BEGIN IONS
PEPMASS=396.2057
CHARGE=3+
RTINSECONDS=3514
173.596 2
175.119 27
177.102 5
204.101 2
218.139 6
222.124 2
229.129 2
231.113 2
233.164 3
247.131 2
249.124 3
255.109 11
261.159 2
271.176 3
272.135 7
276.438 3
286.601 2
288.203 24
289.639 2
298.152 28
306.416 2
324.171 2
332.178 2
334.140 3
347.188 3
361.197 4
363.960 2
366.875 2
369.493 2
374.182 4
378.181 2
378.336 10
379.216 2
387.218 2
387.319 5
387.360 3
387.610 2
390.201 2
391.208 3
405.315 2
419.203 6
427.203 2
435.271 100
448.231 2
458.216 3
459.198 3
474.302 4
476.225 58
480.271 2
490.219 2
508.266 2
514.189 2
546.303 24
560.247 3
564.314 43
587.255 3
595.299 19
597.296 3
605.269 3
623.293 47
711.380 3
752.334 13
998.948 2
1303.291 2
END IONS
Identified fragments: 175.12 [y1], 288.20 [y2], 435.27 [y3], 218.14 [y3²⁺], 564.31 [y4], 711.38 [y5], 272.14 [b2], 419.20 [b3], 476.23 [b4], 623.29 [b5], 752.33 [b6], 271.18 [y2-NH3], 546.30 [y4-H2O], 347.19 [y5-H2O²⁺], 255.11 [b2-NH3], 458.22 [b4-H2O], 459.20 [b4-NH3], 391.21 [a3], 448.23 [a4], 595.30 [a5], 390.20 [p-H2O³⁺], 233.16 [internal FL-CO], 261.16 [internal FL], 334.14 [internal GFE], 361.20 [internal RFG], 508.27 [internal RFGF]
Peptide candidates:
1. DRFGFEFLR (99%)
PTMs: none | Molecular formula: C56H79N15O14 | Calculated monoisotopic mass: 1185.5931 Da | Backbone bonds with an ion: 7 of 8 | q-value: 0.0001 | Protein match: Transmembrane protein (TGME49_212300, S8G5E3) | Location: 411-419 | Neutral mass: 1185.595 Da

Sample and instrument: Derived from Toxoplasma gondii ME49. Biotinylated proteins enriched on streptavidin magnetic beads, separated by SDS-PAGE, in-gel reduced, alkylated and trypsin-digested; peptides analysed by LC-MS/MS on Orbitrap Astral and Orbitrap Eclipse. Sample details: extract: streptavidin enrichment of biotinylated proteins, in-gel tryptic digest. The proteins underwent trypsin digestion.